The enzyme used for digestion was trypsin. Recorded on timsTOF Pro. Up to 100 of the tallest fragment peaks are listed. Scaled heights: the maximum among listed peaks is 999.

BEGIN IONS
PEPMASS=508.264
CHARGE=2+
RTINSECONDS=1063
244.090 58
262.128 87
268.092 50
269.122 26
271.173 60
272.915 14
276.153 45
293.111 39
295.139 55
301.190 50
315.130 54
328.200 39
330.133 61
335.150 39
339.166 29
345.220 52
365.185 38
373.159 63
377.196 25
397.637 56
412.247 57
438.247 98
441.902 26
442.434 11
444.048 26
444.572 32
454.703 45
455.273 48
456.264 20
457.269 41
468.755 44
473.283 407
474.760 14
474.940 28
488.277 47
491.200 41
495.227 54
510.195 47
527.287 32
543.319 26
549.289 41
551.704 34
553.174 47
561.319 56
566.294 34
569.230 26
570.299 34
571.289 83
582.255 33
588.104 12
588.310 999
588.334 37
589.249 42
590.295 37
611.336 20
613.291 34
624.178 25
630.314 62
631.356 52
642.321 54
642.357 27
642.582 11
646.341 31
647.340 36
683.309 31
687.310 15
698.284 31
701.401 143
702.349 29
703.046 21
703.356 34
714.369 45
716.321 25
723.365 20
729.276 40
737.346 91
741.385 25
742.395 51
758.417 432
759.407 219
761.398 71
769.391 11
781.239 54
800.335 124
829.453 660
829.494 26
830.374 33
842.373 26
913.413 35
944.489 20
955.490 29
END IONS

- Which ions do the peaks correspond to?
  y2-NH3	271.173
b4	315.130
y3-NH3	328.200
y3	345.220
y4-H2O	455.273
y4	473.283
y5-H2O	570.299
y5-NH3	571.289
y5	588.310
y6	701.401
y7-NH3	741.385
y7	758.417
y8	829.453
y9	944.489

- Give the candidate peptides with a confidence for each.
  ADAGIDQGLR
P(correct): 0.99